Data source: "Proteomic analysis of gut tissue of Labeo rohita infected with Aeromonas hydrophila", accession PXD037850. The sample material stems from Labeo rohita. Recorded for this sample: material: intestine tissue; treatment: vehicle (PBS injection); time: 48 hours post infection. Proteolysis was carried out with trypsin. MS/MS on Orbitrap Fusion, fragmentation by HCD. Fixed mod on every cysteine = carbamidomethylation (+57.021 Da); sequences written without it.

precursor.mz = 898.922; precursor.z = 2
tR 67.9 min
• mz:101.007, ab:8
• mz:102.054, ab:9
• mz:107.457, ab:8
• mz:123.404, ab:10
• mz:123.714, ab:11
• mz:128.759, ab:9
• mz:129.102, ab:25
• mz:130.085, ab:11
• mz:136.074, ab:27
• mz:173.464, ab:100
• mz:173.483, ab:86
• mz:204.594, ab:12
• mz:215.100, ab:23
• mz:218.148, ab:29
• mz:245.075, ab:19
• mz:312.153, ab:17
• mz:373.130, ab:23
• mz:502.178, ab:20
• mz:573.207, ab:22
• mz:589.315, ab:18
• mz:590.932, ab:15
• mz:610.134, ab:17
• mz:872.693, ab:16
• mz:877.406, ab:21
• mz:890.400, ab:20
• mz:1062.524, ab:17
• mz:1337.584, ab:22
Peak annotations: 102.054 [immonium E], 129.102 [y1-H2O], 130.085 [y1-NH3], 136.074 [immonium Y], 218.148 [y2], 373.130 [b3], 502.178 [b4], 573.207 [b5], 589.315 [y5], 890.400 [precursor-NH3++], 1337.584 [b11]
Suggested sequence: (carb)-DVDEAYMNKVELEAK
How sure: 35%
Alternative assignments: something unlisted - 65%
Observed mass: 1795.829 Da